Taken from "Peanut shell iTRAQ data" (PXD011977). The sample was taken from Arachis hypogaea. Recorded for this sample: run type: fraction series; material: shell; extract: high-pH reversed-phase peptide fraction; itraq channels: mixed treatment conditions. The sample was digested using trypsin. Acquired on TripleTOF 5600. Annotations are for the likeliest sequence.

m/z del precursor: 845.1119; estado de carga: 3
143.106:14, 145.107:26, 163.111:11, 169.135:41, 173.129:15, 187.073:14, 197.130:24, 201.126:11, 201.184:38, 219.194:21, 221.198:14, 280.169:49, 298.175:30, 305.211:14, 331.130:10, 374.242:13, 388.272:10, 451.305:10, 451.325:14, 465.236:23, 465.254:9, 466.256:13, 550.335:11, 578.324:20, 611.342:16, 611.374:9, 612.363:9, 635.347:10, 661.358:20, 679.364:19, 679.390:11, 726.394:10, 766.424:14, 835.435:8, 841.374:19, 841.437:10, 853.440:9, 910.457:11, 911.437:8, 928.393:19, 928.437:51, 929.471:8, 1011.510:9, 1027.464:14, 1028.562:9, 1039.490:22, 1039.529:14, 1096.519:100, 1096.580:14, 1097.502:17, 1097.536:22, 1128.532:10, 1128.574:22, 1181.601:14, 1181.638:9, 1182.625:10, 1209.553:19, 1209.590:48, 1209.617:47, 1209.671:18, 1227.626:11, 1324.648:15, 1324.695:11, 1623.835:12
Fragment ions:
* 451.325 = y1 +K[+304.2054]
* 611.342 = y2 +C[+57.0215]
* 928.437 = y5 +SDD
* 1128.532 = y7 +TV
* 1227.626 = y8 +V
* 1324.695 = y9 +P
* 1623.835 = y12 +EGL
* 465.236 = b1 +[+304.2054]-C[+57.0215]
* 578.324 = b2 +L
* 679.364 = b3 +T
* 853.440 = b5 +SS
* 910.457 = b6 +G
* 1039.490 = b7 +E
* 1096.519 = b8 +G
* 1209.617 = b9 +L
* 661.358 = b3-H2O
* 835.435 = b5-H2O
* 550.335 = a2
* 1011.510 = a7
* 298.175 = int(PVT)
* 305.211 = intact tag
Plausible peptides:
1) [+304.2054]-C[+57.0215]LTSSGEGLPVTVSDDC[+57.0215]K[+304.2054] (99%)
PTMs: an iTRAQ 8-plex tag on the N-terminus, carbamidomethylation on C1, carbamidomethylation on C17 and an iTRAQ 8-plex tag on K18 | Calculated mass: 2532.2661 Da | Precursor mass error: +18.8 ppm | Intensity explained: 40% | Bonds covered: 13 of 17 | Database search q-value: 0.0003 | Protein's organism: Arachis hypogaea | Measured neutral mass: 2532.314 Da